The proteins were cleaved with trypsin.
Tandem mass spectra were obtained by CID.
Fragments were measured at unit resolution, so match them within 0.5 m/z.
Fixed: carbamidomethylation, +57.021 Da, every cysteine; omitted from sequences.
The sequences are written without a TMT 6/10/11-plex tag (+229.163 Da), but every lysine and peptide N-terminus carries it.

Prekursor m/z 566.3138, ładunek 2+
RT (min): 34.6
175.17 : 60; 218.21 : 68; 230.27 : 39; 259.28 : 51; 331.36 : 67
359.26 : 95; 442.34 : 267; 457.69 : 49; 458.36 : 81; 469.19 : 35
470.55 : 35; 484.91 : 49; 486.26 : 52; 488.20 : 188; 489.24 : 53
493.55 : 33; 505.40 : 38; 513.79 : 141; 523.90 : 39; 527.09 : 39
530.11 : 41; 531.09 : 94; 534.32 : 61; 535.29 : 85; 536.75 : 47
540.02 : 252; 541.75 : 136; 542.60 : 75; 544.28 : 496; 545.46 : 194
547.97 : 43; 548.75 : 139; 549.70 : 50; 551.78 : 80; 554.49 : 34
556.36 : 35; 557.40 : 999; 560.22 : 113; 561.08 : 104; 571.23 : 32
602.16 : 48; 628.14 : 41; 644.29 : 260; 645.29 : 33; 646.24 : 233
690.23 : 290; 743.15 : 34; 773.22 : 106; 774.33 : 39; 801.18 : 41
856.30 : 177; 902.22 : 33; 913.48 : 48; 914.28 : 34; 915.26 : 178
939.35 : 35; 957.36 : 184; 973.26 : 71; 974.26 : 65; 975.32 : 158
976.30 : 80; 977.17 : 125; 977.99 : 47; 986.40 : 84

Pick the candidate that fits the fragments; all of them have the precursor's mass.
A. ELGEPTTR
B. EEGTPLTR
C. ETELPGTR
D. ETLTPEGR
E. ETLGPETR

Final answer: B, EEGTPLTR.

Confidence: 0.99
Fragment annotation: 175.17 [y1+]; 359.26 [b1+]; 469.19 [y4-NH3+]; 486.26 [y4+]; 488.20 [b2+]; 489.24 [b2+ iso1]; 527.09 [b3-H2O+]; 557.40 [precursor-H2O++]; 628.14 [b4-H2O+]; 644.29 [y6+]; 645.29 [y6+ iso1]; 646.24 [b4+]; 773.22 [y7+]; 774.33 [y7+ iso1]; 856.30 [b6+]; 939.35 [b7-H2O+]; 957.36 [b7+]